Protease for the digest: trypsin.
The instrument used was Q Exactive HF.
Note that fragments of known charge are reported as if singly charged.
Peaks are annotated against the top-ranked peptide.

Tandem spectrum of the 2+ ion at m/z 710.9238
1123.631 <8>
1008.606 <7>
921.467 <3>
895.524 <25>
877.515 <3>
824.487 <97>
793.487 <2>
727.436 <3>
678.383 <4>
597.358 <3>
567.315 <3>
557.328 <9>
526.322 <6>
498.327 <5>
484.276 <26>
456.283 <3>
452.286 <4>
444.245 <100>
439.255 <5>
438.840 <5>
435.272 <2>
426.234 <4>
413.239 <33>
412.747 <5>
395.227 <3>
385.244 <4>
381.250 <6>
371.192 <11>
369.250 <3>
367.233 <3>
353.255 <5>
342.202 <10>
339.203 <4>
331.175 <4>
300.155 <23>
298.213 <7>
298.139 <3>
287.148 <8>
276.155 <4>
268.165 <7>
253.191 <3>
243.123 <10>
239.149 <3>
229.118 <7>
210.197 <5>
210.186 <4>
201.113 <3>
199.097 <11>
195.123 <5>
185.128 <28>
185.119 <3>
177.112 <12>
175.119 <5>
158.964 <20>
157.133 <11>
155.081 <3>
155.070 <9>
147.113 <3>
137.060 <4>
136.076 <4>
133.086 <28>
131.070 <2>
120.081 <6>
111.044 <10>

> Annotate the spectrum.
{"147.113": "y1", "276.155": "y2", "444.245": "y4", "557.328": "y5", "727.436": "y7", "824.487": "y8", "412.747": "y8++", "895.524": "y9", "1008.606": "y10", "1123.631": "y11", "185.128": "b2", "298.213": "b3", "413.239": "b4", "526.322": "b5", "597.358": "b6", "426.234": "y4-H2O", "877.515": "y9-H2O", "395.227": "b4-H2O", "157.133": "a2", "385.244": "a4", "498.327": "a5", "155.081": "int(PG)", "229.118": "int(LD)", "268.165": "int(PGI)", "298.139": "int(PAE)", "300.155": "int(ALD)", "339.203": "int(LAPG)", "342.202": "int(LDL)", "381.250": "int(PGII)"}

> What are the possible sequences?
LALDLAPGIIPAEK, high

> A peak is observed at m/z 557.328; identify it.
m/z 557.328 = y5; the last 5 residues (IPAEK), charge 1+.

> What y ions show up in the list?
y1, y2, y4, y5, y7, y8, y9, y10 and y11.